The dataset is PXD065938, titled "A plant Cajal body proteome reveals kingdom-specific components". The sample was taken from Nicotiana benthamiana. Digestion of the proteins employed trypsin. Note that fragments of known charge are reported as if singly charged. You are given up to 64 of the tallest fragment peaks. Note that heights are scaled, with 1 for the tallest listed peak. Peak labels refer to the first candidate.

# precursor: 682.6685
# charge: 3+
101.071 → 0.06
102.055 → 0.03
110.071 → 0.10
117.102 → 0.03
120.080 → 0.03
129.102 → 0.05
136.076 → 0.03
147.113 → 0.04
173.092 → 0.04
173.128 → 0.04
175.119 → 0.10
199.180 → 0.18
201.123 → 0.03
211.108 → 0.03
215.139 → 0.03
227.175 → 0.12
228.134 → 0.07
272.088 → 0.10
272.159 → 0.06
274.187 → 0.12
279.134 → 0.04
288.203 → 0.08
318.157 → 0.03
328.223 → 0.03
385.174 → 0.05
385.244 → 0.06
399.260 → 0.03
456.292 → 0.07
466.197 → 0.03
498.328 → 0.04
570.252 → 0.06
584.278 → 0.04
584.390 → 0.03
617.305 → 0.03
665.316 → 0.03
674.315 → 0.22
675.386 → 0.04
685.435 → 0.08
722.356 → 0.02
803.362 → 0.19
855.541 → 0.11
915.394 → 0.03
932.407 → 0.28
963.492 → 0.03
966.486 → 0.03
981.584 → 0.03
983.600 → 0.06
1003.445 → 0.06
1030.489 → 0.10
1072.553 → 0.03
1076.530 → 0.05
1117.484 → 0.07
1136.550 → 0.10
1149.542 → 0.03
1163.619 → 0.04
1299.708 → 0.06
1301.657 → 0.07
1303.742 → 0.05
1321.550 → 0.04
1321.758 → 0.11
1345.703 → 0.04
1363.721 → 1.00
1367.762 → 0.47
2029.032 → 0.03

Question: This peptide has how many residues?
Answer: The peptide is 19 residues long.

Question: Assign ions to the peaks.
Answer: 175.12 -> y1 | 274.19 -> y2 | 617.31 -> y5 | 674.32 -> y6 | 803.36 -> y7 | 932.41 -> y8 | 1003.45 -> y9 | 1117.48 -> y10 | 1321.55 -> y12 | 227.18 -> b2 | 328.22 -> b3 | 399.26 -> b4 | 498.33 -> b5 | 199.18 -> a2 | 272.16 -> int(TAV) | 385.24 -> int(LTAV) | 101.07 -> imm Q | 102.06 -> imm E

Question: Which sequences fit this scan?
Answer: ILTAVVQGM(+15.99)NAEEGNNDVR (prob. 99%)

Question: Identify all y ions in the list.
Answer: y1, y2, y5, y6, y7, y8, y9, y10 and y12.